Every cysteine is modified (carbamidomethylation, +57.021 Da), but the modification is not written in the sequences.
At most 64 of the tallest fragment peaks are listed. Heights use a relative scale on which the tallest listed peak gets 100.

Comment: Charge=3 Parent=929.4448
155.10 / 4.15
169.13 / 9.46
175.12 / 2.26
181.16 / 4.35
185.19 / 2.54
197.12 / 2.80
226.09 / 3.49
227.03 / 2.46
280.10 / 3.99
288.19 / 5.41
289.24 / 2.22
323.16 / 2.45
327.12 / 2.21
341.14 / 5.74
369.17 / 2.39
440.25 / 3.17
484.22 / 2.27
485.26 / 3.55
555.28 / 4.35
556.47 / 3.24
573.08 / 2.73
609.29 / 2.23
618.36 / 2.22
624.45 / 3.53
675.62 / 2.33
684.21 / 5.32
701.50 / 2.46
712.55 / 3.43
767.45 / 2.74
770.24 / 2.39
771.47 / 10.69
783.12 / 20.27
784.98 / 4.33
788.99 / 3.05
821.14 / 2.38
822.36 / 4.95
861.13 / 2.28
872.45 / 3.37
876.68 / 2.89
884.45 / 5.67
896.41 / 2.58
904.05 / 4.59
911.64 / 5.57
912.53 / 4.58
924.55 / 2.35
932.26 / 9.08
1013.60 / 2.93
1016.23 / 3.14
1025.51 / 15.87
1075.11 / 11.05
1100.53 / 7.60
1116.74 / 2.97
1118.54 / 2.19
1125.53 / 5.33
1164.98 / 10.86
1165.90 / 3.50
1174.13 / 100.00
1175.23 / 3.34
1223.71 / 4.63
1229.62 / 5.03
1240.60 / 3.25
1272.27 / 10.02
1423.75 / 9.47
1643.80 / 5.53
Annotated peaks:
185.19	y1 +R[Label:13C(6)15N(4)]
327.12	y3 +AA
485.26	y5 +SA
771.47	y8 +SQA
884.45	y9 +L
1013.60	y10 +E
1100.53	y11 +S
1229.62	y12 +E
1423.75	y14 +GH
712.55	y14++
1643.80	y16 +GY
822.36	y16++
904.05	y17++ +Y
932.26	y18++ +G
1025.51	y20++ +GE
1075.11	y21++ +V
1174.13	y23++ +PT
783.12	y23+++
1223.71	y24++ +V
1272.27	y25++ +P
341.14	b4
440.25	b5 +V
1164.98	y23-H2O++
155.10	b2-H2O
226.09	b3-H2O
323.16	b4-H2O
Sequence: ATAPVPTVGEGYGYGHESELSQASAAAR[Label:13C(6)15N(4)], very strong, 99%
Modifications: a heavy SILAC label on R28 | Molecular formula: C113[13C]6H182N30[15N]4O43 | Monoisotopic mass: 2785.3183 Da | Precursor mass error: -2.0 ppm | Intensity explained: 68% | Backbone bonds with an ion: 17 of 27 | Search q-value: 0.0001 | From protein: RNA-binding protein 4 (RBM4, Q9BWF3) | Species: Homo sapiens

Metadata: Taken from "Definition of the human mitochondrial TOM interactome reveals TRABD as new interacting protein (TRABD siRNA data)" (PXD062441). Organism: Homo sapiens. Experimental condition: strain: HEK293 Flp-In T-REx; material: whole cell lysate; medium: SILAC DMEM high glucose with 10% dialyzed FBS; time: 72 h after siRNA transfection; silac mix: TRABD siRNA versus non-targeting siRNA. Digestion enzyme: trypsin. The spectra come from Orbitrap Ascend, and fragmentation was by HCD. Expect fragment mass errors of up to 0.5 m/z.